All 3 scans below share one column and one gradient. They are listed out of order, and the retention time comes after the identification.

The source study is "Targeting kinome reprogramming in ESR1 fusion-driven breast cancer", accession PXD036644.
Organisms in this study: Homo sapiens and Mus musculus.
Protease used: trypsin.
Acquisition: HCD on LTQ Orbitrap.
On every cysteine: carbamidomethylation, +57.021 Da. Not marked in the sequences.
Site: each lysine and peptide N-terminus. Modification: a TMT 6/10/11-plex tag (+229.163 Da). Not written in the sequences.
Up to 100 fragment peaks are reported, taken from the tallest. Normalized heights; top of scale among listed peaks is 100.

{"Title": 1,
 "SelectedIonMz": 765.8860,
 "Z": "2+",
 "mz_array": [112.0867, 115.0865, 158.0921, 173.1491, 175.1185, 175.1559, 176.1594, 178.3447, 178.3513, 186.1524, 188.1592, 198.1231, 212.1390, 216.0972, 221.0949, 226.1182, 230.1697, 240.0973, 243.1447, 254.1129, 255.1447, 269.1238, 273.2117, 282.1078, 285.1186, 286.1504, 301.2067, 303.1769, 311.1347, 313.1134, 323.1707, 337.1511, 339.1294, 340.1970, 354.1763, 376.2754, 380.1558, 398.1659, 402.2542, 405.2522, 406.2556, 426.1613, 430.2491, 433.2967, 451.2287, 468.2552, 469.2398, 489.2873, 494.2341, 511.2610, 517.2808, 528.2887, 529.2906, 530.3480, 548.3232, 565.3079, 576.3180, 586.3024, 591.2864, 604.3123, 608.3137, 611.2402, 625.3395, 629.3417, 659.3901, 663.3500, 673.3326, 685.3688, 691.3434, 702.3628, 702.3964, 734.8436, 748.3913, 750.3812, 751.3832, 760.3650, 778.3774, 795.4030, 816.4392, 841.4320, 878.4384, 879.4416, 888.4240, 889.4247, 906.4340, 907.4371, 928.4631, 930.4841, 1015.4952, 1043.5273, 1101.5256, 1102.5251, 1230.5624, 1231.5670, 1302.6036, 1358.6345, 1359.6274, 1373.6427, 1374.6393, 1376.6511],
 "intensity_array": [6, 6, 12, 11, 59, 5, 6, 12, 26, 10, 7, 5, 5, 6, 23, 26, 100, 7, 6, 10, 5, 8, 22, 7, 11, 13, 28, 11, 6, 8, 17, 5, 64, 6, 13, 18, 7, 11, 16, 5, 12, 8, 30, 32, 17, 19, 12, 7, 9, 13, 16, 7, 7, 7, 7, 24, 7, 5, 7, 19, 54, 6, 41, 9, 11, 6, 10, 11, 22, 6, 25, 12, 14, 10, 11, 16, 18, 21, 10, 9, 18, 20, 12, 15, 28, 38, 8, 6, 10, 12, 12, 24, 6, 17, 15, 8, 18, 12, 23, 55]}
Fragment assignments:
R-NH3 immonium 112.09
y1-NH3 158.09
y1 175.12
tag ion 230.17
a1 273.21
y2-NH3 286.15
b1 301.21
y2 303.18
int. QPP 323.17
int. PQQ 354.18
a2 402.25
b2 430.25
int. QPPQ 451.23
a3 489.29
y4-NH3 511.26
b3 517.28
y4 528.29
a4 576.32
b4-H2O 586.30
b4 604.31
y5-NH3 608.31
y5 625.34
a5 663.35
b5-H2O 673.33
b5 691.34
a6 750.38
b6-H2O 760.37
b6 778.38
a7 878.44
b7-H2O 888.42
b7 906.43
y10 1101.53
y11 1230.56
Match: AESSSSQPPQQR - 0.99
Elution time: 21.7 minutes

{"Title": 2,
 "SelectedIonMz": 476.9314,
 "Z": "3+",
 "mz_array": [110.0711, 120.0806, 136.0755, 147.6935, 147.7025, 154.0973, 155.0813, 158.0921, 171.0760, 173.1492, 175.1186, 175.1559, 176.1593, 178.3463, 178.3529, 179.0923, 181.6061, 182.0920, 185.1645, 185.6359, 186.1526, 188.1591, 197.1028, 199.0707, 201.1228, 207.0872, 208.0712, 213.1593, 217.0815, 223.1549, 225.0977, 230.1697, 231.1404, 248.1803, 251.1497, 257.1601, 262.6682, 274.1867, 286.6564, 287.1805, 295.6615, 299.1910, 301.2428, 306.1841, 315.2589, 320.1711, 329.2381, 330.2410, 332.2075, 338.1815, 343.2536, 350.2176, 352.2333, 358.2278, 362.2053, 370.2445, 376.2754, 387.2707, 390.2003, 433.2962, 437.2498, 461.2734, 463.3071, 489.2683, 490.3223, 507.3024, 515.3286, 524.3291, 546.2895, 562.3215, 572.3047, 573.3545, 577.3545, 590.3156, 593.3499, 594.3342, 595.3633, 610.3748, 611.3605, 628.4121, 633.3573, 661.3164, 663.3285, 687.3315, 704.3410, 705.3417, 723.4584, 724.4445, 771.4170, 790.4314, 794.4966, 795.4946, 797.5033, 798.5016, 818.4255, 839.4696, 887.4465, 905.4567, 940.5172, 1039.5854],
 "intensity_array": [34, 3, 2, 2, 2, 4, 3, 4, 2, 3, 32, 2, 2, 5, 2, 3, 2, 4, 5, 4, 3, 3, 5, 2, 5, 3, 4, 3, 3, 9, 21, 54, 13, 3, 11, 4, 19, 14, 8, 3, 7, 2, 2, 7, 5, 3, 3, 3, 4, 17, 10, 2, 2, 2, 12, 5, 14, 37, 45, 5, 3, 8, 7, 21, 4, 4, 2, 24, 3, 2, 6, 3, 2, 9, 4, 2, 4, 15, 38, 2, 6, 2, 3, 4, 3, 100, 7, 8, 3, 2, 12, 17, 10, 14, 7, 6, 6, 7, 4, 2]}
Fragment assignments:
H immonium 110.07
y1-NH3 158.09
y1 175.12
int. LV-CO 185.16
int. SH-CO 197.10
int. TD-H2O 199.07
int. VT 201.12
int. SH-H2O 207.09
int. LV 213.16
int. TD 217.08
int. HL-CO 223.15
int. SH 225.10
tag ion 230.17
int. HL 251.15
y2-NH3 257.16
y4++ 262.67
y2 274.19
y5++ 306.18
int. ISH-H2O 320.17
int. ISH 338.18
int. HLV 350.22
a1 362.21
y3-NH3 370.24
y3 387.27
b1 390.20
int. SHLV 437.25
a2 461.27
b2 489.27
y4-NH3 507.30
y4 524.33
a3 562.32
b3-H2O 572.30
b3 590.32
y5-H2O 593.35
y5-NH3 594.33
y5 611.36
b4-H2O 687.33
b4 705.34
y6 724.44
a5 790.43
b5 818.43
y7 839.47
b6-H2O 887.45
b6 905.46
y8 940.52
y9 1039.59
Match: CVTDISHLVR - 0.99
Elution time: 52.8 minutes

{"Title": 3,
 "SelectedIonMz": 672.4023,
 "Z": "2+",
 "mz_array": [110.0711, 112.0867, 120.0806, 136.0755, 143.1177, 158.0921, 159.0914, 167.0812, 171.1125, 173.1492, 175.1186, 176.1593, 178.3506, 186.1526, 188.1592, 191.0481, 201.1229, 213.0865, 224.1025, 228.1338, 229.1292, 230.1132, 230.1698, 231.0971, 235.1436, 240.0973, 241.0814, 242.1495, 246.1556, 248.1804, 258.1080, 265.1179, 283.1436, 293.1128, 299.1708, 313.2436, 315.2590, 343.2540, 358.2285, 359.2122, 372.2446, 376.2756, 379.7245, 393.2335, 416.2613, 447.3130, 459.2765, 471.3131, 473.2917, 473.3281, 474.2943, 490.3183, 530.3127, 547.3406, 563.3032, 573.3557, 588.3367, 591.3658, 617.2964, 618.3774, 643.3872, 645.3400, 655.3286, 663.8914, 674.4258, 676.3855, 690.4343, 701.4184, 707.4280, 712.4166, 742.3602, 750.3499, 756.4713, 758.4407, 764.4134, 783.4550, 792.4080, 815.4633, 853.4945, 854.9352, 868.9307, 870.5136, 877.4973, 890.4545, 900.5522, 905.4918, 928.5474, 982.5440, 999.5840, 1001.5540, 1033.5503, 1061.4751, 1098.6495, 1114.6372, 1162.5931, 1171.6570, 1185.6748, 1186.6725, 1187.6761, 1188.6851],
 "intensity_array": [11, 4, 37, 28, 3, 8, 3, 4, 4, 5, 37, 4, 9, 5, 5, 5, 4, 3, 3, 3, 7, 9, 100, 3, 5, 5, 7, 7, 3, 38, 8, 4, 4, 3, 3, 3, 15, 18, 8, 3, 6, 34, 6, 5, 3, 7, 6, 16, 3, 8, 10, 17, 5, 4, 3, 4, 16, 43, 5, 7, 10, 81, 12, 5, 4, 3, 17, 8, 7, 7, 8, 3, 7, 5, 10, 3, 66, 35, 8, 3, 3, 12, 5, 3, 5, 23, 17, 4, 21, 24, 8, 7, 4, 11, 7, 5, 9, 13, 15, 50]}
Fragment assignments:
R-NH3 immonium 112.09
y1-NH3 158.09
y1 175.12
int. LGG 228.13
y2-NH3 229.13
tag ion 230.17
int. GLA 242.15
y2 246.16
int. GGLA 299.17
a1 315.26
b1 343.25
y4 416.26
b2 474.29
b3 588.34
y7 643.39
p-NH3++ 663.89
b4 701.42
y8 756.47
b5 758.44
b6 815.46
y9-NH3 853.49
y9 870.51
a7 900.55
b7 928.55
b8 999.58
y10 1001.55
b9 1098.65
Match: LMNLGGLAVAR - 0.99
Elution time: 78.4 minutes